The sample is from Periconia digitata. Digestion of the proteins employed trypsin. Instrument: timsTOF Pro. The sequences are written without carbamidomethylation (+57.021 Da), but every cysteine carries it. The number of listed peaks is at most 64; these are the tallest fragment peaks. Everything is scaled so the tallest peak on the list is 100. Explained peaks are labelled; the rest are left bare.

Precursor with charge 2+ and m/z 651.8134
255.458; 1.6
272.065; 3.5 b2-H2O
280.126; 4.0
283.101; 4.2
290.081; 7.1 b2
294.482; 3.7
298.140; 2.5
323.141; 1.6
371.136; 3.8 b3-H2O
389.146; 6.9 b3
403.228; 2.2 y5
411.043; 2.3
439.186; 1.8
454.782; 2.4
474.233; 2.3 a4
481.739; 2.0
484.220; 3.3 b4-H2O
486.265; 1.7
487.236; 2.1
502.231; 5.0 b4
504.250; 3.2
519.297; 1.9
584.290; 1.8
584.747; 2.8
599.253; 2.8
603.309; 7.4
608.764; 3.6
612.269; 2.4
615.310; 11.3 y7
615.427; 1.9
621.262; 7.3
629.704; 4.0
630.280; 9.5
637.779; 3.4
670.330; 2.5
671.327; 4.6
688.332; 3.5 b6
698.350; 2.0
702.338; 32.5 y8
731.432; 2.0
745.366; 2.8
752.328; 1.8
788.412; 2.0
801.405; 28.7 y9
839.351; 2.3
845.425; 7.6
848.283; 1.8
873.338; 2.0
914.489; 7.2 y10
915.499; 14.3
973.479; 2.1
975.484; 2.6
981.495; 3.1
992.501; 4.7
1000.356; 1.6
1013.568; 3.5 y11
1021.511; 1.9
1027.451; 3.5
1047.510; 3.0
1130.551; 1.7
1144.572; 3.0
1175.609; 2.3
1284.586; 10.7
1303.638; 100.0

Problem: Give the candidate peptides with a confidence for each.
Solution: ECVIVSPDAGGAK
Estimated confidence: 0.99

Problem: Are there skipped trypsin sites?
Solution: None.

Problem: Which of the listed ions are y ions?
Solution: y5, y7, y8, y9, y10 and y11.

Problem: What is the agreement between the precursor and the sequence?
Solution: Error -12.5 ppm vs. calculated m/z 651.8216.

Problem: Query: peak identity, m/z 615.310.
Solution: m/z 615.310 represents y7, namely the last 7 residues (PDAGGAK), charge 1+.